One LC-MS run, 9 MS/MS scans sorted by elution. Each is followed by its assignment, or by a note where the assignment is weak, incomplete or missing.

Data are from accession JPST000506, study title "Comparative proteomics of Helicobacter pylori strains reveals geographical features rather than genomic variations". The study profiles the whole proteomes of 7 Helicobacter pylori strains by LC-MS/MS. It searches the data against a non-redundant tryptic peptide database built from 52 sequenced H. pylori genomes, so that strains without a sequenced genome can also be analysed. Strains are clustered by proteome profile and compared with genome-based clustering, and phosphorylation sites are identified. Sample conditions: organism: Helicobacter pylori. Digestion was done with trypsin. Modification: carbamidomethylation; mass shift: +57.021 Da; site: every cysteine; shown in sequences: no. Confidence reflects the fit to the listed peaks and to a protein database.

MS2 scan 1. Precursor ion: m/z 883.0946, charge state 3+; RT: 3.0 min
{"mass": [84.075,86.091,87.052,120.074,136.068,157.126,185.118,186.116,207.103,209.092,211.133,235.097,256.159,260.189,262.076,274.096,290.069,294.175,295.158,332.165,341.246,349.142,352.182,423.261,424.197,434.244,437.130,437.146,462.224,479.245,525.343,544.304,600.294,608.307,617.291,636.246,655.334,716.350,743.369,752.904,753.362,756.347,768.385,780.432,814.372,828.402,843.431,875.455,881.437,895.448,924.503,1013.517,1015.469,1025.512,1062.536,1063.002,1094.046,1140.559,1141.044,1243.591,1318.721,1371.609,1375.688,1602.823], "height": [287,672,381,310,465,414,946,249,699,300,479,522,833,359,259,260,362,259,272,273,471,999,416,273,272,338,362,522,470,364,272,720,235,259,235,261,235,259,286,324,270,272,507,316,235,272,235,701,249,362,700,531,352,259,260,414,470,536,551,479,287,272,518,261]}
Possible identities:
1. AYNICEFFVGAGGSHLGFIQQGFK [0.90]
Chemical formula: C123H175N31O33S
Peak identities: 434.244 [y7^2], 924.503 [y8], 1375.688 [y13], 1602.823 [y16], 875.455 [y17^2], 1013.517 [y19^2], 743.369 [y15-H2O^2], 1141.044 [y21-H2O^2]

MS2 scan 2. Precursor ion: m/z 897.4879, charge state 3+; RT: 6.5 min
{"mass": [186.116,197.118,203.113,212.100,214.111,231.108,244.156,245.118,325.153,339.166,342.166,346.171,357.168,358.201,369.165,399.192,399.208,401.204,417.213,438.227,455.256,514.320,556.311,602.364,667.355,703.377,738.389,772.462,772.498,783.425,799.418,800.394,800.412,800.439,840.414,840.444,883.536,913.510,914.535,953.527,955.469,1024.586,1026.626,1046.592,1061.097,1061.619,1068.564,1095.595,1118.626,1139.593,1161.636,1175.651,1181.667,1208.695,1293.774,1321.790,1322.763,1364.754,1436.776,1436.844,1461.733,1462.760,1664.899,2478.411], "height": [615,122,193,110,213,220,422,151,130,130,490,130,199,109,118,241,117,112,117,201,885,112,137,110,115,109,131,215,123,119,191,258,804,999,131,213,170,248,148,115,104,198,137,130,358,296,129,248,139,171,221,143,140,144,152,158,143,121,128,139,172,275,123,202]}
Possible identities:
1. NVQIDPLFRPNDIAAIIPFTPNPK [0.90]
Chemical formula: C125H196N32O34
Peak identities: 556.311 [y5], 703.377 [y6], 800.439 [y7], 913.510 [y8], 1061.097 [y19^2], 455.256 [b4], 1664.899 [b15], 1118.626 [b20^2], 325.153 [b3-NH3], 438.227 [b4-NH3]

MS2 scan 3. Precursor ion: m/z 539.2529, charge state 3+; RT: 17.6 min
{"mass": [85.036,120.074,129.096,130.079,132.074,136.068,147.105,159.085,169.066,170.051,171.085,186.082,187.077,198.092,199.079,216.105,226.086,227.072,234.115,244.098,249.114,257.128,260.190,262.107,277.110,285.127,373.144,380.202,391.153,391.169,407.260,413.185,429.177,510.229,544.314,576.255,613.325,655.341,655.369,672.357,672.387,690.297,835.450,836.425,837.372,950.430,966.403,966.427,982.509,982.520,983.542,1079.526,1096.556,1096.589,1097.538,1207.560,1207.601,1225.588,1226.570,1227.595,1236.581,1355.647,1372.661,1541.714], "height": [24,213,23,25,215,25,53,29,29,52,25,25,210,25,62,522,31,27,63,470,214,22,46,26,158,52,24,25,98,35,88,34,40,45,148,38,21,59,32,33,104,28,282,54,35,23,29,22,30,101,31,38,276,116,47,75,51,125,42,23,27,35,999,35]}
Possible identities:
1. GWFENFYQHFLK [0.99]
Chemical formula: C81H102N18O18
Peak identities: 260.190 [y2], 407.260 [y3], 544.314 [y4], 672.387 [y5], 835.450 [y6], 982.509 [y7], 1096.556 [y8], 1225.588 [y9], 1372.661 [y10], 391.169 [b3], 655.369 [y5-NH3], 1079.526 [y8-NH3], 1207.601 [y9-H2O], 1355.647 [y10-NH3], 1541.714 [y11-NH3], 576.255 [internal-FYQH]

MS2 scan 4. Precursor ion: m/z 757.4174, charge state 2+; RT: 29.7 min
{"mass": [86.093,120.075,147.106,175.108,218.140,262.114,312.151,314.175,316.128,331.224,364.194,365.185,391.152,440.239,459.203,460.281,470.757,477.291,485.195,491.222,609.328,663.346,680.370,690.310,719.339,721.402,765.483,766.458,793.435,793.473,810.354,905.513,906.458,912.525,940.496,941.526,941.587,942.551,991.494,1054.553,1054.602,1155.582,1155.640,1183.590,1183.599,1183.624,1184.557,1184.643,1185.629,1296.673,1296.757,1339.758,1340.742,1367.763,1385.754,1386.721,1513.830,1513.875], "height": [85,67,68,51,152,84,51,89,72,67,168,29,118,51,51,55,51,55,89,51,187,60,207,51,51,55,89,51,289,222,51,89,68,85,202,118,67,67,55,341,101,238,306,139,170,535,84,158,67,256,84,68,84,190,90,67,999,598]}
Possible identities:
1. (pyro)-QLRLDAIFNEIAK [0.50]
2. (pyro)-QLRLDALFNEIAK [0.50]
The sequence fits with Ile and with Leu.
Peak identities (top candidate): 460.281 [y4], 721.402 [y6], 905.513 [y8], 609.328 [b5], 680.370 [b6], 470.757 [b8^2], 1054.553 [b9], 1183.599 [b10], 1296.673 [b11], 1385.754 [y12-NH3], 364.194 [b3-NH3], 477.291 [b4-NH3], 663.346 [b6-NH3], 1513.830 [precursor]

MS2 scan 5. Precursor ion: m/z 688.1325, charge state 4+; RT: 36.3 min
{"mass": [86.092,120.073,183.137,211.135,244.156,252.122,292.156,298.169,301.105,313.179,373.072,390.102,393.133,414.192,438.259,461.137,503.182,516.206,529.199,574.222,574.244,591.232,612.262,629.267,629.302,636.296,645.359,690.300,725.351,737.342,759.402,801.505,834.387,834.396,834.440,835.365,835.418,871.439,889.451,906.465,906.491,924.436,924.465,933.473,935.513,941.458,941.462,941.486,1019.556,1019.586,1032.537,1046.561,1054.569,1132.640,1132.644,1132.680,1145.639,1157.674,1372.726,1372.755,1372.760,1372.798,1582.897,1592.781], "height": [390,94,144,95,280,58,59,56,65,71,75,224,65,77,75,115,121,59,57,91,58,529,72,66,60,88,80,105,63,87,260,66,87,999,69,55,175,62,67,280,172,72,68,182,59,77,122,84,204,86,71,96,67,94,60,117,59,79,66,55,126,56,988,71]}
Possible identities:
1. DANNTLIQALIPISQDLQIHIYKK [0.90]
Chemical formula: C124H205N33O37
Peak identities: 801.505 [y6], 1157.674 [y9], 1372.760 [y11], 1582.897 [y13], 516.206 [b5], 941.462 [b9], 1054.569 [b10], 612.262 [b6-NH3], 725.351 [b7-NH3], 924.436 [b9-NH3]

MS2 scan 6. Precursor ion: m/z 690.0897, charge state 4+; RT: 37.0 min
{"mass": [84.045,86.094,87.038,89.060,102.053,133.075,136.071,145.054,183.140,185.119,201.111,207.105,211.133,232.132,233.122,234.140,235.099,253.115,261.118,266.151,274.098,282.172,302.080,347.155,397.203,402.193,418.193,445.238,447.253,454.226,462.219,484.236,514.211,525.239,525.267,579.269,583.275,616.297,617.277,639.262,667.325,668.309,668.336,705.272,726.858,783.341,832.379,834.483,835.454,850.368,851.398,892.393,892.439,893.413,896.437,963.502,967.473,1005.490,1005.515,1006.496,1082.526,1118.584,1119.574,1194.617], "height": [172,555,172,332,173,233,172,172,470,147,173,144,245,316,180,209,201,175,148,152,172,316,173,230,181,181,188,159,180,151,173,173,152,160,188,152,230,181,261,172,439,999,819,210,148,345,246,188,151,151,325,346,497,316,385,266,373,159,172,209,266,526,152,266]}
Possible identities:
1. M(ox)LSSLSSQIAQISNSLNALDPSSYSK [0.90]
Chemical formula: C116H193N31O44S
Peak identities: 234.140 [y2], 397.203 [y3], 484.236 [y4], 668.336 [y6], 783.341 [y7], 896.437 [y8], 967.473 [y9], 1194.617 [y11], 832.379 [b8-H2O], 402.193 [internal-ISNS], 84.045 [immonium Q-NH3], 86.094 [immonium L/I]

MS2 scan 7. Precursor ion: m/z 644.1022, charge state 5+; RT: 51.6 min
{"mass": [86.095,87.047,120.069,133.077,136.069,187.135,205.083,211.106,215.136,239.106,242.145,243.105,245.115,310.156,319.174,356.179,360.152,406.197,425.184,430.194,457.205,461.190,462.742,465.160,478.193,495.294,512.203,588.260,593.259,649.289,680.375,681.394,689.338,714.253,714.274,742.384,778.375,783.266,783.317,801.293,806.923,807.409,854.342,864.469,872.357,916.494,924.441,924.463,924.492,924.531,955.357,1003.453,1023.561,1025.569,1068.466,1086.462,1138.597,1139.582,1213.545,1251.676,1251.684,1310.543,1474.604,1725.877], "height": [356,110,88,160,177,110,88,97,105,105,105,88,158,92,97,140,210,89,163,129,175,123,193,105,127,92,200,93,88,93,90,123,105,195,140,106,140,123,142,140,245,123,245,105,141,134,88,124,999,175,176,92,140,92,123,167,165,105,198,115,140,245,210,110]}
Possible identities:
1. THADSSDSATLQNYIETMLDVPFGQYGKK [0.99]
Chemical formula: C140H214N36O49S
Peak identities: 495.294 [y4], 680.375 [y6], 924.492 [y8], 462.742 [y8^2], 1023.561 [y9], 1138.597 [y10], 1251.676 [y11], 742.384 [y13^2], 1725.877 [y15], 310.156 [b3], 425.184 [b4], 512.203 [b5], 714.274 [b7], 801.293 [b8], 1086.462 [b11], 854.342 [b9-H2O], 955.357 [b10-H2O], 478.193 [b10-H2O^2], 1068.466 [b11-H2O], 1310.543 [b13-H2O], 1474.604 [b14-NH3], 406.197 [internal-YIE], 86.095 [immonium L/I]

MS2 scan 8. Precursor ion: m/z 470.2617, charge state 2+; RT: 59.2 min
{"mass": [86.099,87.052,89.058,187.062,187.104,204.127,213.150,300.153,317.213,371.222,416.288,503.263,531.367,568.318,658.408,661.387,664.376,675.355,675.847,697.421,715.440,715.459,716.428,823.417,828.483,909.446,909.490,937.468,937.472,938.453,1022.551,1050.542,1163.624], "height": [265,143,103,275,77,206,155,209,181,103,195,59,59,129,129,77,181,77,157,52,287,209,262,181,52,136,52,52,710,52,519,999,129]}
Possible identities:
1. HSGIEVGLK [0.98]
Chemical formula: C41H70N12O13
Peak identities: 317.213 [y3], 416.288 [y4], 658.408 [y6], 715.440 [y7], 697.421 [y7-H2O], 86.099 [immonium L/I]

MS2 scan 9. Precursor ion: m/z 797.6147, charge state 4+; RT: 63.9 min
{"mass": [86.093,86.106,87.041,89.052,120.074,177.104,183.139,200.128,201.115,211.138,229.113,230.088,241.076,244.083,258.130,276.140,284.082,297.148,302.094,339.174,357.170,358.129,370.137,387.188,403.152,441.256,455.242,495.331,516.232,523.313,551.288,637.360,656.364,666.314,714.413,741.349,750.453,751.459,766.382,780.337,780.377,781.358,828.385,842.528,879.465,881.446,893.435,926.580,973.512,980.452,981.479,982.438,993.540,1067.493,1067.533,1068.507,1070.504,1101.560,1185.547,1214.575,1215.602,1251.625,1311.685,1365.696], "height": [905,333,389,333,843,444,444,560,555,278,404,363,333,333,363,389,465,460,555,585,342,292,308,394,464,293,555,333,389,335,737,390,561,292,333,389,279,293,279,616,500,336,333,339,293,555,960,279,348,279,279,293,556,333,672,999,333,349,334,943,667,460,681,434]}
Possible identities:
1. EGDFIDPKEQEESLENIFSSLNDFQEK [0.90]
Chemical formula: C139H207N33O53
Peak identities: 551.288 [y4], 276.140 [y4^2], 666.314 [y5], 780.337 [y6], 893.435 [y7], 980.452 [y8], 1067.493 [y9], 1214.575 [y10], 302.094 [b3], 516.232 [b9^2], 387.188 [y3-NH3], 1070.504 [y18-NH3^2], 284.082 [b3-H2O], 86.093 [immonium L/I]